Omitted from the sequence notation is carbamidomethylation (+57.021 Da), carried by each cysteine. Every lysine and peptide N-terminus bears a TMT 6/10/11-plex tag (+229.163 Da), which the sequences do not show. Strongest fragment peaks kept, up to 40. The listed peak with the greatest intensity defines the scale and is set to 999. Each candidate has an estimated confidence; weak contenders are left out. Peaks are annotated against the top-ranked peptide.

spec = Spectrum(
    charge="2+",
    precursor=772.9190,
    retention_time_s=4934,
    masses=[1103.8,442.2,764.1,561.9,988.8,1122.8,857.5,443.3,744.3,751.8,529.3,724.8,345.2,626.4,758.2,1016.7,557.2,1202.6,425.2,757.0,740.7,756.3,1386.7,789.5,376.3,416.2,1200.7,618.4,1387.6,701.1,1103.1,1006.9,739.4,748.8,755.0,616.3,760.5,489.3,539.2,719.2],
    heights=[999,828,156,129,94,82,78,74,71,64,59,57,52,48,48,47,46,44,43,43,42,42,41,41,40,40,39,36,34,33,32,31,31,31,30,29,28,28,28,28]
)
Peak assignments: 442.2 = y4; 557.2 = y5; 1200.7 = y11; 345.2 = b1; 416.2 = b2; 529.3 = b3; 616.3 = b4; 744.3 = b5; 857.5 = b6; 988.8 = b7; 1103.8 = b8; 425.2 = y4-NH3; 539.2 = y5-H2O; 764.1 = p-H2O^2; 443.3 = y4 M+1
Peptide: DALSQLMN[Deamidated]GPIR
Reliability: 99%
Other contenders: none
Formula: C63[13C]4H114N17[15N]O21S
Error: +0.2 ppm
Bonds covered: 8 of 11
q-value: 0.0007
Protein match: Retinoid-inducible serine carboxypeptidase (SCPEP1, Q9HB40)
Taxon: Homo sapiens
Precursor neutral mass: 1543.823 Da
Residues the ladder does not order: G9-R12

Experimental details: The biological material was derived from Homo sapiens. Experimental condition: material: bronchoalveolar lavage fluid supernatant; mixed groups: active TB pretreatment and end of treatment in one TMT set; extract: albumin and IgG depleted, C18 StageTip fractionated peptides; fraction: fraction 5. For digestion, trypsin was used. Measured on Orbitrap Fusion Lumos (CID). Fragment tolerance: 0.5 m/z.